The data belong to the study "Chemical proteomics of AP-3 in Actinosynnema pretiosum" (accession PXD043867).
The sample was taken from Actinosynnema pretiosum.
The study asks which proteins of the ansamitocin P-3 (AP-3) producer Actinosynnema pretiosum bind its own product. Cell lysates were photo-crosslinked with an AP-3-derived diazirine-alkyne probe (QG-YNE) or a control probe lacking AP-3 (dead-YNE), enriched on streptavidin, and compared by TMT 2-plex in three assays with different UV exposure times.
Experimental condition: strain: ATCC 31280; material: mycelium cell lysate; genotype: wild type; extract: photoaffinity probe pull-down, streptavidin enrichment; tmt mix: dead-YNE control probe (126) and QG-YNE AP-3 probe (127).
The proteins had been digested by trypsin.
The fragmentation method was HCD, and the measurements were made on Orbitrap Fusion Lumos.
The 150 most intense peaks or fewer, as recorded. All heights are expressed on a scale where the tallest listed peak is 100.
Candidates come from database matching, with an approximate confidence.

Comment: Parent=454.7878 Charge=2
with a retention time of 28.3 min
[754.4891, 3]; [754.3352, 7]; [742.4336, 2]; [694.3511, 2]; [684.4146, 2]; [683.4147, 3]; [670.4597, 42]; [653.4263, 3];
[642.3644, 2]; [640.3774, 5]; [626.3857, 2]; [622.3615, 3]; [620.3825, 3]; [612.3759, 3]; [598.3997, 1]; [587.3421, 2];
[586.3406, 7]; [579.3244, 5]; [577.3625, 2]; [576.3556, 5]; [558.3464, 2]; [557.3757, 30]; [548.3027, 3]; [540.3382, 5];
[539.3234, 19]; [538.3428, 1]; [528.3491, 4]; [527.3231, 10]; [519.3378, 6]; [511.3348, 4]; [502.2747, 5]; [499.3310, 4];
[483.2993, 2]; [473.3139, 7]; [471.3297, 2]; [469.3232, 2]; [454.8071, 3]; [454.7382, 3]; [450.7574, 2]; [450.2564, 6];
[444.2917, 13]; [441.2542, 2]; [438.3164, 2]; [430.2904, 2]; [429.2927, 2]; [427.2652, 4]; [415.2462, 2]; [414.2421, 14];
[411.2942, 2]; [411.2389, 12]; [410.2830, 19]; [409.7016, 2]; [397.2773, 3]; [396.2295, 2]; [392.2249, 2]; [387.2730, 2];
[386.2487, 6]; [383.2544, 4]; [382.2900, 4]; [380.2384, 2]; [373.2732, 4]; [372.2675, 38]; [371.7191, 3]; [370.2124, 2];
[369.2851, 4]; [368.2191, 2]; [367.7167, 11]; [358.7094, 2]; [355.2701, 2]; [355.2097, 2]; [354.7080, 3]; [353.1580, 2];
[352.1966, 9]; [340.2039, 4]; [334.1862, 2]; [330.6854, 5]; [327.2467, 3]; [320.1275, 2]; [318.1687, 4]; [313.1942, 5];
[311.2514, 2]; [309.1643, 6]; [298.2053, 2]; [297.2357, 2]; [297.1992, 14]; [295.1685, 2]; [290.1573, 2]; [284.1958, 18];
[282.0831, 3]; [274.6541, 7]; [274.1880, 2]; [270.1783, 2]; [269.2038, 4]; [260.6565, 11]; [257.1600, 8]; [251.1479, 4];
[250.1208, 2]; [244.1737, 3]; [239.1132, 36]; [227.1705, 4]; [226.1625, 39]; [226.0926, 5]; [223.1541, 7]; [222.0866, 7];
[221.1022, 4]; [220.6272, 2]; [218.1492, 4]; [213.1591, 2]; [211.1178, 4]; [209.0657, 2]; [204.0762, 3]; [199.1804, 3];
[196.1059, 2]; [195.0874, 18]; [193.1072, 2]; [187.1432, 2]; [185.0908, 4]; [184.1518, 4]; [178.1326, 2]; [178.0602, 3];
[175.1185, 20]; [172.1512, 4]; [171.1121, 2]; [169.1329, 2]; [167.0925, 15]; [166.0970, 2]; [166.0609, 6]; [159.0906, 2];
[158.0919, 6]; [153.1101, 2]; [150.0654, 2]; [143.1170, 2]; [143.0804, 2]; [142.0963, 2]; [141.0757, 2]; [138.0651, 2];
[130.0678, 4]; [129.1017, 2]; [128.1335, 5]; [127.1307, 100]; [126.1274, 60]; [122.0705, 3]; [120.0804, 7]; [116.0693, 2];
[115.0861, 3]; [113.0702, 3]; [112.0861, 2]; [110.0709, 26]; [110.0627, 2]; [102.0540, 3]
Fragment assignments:
670.4597	y6
239.1132	b2
557.3757	y5
110.0709	imm. H
175.1185	y1
284.1958	int(LLG)
444.2917	y4
352.1966	b3
257.1600	y2-NH3
158.0919	y1-NH3
221.1022	b2-H2O
211.1178	a2
427.2652	y4-NH3
653.4263	y6-NH3
397.2773	int(LLGL)
112.0861	imm. R-NH3
334.1862	b3-H2O
270.1783	int(GLV)
274.1880	y2
387.2730	y3
Best match: THLLGLVR
Confidence in the match: good
Modified residues: none | Molecular formula: C41H73N13O10 | Precursor error: +0.8 ppm | Backbone bonds with an ion: 6 of 7 | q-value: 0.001 | From protein: DUF87 domain-containing protein (KCV87_11965, A0AA45LBI1) | Position in protein: 70-77 | Organism: Actinosynnema pretiosum | Precursor neutral mass: 907.561 Da